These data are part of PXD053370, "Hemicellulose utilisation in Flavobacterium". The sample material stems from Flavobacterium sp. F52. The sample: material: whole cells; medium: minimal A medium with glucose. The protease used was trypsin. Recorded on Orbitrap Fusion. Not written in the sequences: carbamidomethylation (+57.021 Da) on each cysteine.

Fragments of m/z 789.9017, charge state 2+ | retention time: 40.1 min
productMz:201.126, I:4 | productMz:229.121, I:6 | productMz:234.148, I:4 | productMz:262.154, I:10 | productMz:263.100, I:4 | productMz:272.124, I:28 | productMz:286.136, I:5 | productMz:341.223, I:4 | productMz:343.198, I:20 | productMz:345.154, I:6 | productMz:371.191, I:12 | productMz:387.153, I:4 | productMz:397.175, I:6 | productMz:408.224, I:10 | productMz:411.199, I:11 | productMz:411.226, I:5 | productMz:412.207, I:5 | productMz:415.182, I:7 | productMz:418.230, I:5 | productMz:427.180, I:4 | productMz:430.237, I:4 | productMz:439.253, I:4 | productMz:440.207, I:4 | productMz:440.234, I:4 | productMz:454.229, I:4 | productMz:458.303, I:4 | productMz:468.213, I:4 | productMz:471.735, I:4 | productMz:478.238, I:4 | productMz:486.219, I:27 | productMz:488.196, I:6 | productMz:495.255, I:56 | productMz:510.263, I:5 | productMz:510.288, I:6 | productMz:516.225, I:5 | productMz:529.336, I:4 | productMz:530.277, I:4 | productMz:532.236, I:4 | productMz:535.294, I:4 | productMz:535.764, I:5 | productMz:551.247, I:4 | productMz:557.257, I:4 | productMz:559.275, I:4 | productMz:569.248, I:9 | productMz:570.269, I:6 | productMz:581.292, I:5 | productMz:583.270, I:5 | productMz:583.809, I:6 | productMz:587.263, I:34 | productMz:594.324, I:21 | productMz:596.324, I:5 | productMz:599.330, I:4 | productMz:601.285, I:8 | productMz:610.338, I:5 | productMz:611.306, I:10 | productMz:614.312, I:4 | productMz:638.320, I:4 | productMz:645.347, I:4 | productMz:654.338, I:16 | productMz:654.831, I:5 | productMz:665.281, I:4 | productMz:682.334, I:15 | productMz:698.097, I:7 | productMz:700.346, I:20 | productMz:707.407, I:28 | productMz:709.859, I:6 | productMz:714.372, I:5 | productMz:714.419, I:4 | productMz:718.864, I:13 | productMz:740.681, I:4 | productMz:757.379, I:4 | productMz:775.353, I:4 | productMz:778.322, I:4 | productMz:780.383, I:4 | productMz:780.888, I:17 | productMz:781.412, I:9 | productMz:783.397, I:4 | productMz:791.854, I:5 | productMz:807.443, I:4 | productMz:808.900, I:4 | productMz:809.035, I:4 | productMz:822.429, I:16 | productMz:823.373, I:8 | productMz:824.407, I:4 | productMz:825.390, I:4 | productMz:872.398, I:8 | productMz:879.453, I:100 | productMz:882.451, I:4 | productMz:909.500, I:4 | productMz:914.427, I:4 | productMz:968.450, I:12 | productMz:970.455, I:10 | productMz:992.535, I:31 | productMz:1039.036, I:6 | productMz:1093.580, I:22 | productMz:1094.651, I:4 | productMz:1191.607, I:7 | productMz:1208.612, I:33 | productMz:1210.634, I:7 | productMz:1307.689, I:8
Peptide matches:
1) AAEVDTLGDLVSFNK 99%
Formula: C69H111N17O25
Calculated mass: 1577.7937 Da
Mass error: -3.1 ppm
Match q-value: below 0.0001
Observed mass: 1577.789 Da
Fragment matches: 408.224 (y3); 495.255 (y4); 594.324 (y5); 707.407 (y6); 822.429 (y7); 879.453 (y8); 440.234 (y8^2+); 992.535 (y9); 1093.580 (y10); 1208.612 (y11); 1307.689 (y12); 654.338 (y12^2+); 718.864 (y13^2+); 272.124 (b3); 371.191 (b4); 486.219 (b5); 587.263 (b6); 700.346 (b7); 757.379 (b8); 872.398 (b9); 1191.607 (y11-NH3); 645.347 (y12-H2O^2+); 709.859 (y13-H2O^2+); 468.213 (b5-H2O); 569.248 (b6-H2O); 682.334 (b7-H2O); 343.198 (a4); 780.888 (p-H2O^2+); 415.182 (internal-AEVD)